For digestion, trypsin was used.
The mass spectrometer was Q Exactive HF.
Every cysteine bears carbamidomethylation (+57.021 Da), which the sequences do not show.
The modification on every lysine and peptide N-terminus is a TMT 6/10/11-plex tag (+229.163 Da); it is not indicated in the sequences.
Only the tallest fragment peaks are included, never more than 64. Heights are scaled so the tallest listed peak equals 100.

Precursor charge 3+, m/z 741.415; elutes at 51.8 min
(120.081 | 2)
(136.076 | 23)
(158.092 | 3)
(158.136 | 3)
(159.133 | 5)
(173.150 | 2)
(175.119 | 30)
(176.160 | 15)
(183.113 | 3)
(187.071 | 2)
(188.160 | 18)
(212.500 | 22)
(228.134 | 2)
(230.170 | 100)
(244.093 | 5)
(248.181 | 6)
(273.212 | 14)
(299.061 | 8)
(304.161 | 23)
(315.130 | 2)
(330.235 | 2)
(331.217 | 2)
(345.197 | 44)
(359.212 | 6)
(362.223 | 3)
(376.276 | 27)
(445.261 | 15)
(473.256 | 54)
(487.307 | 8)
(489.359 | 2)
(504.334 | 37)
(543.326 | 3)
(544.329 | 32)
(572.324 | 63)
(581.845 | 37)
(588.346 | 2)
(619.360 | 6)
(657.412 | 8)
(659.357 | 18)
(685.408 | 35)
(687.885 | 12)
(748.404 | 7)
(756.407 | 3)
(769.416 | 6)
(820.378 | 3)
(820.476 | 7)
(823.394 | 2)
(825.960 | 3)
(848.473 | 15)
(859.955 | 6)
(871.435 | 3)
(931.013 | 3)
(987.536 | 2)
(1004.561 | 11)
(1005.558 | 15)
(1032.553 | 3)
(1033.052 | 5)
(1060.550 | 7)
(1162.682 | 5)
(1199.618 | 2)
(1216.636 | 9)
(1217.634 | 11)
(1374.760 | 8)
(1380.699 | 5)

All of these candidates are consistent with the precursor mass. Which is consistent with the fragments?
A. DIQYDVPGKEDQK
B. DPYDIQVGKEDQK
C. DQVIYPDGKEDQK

C: DQVIYPDGKEDQK.

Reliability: 99%
Annotated peaks: y1 +K (376.276), y2 +Q (504.334), y3 +D (619.360), y4 +E (748.404), y6 +GK (1162.682), y6^2 (581.845), y8 +PD (1374.760), y8^2 (687.885), y9^2 +Y (769.416), y10^2 +I (825.960), b1 +D (345.197), b2 +Q (473.256), b3 +V (572.324), b4 +I (685.408), b5 +Y (848.473), b7 +PD (1060.550), b11^2 (859.955), y2-NH3 (487.307), y12-NH3^2 (931.013), a2 (445.261), a3 (544.329), a4 (657.412), a5 (820.476), a7 (1032.553), internal-QV (228.134), internal-DQ (244.093), internal-DGKE (659.357), internal-PDGKE (756.407), internal-PDGKED (871.435), Imm-Y (136.076), whole tag (230.170)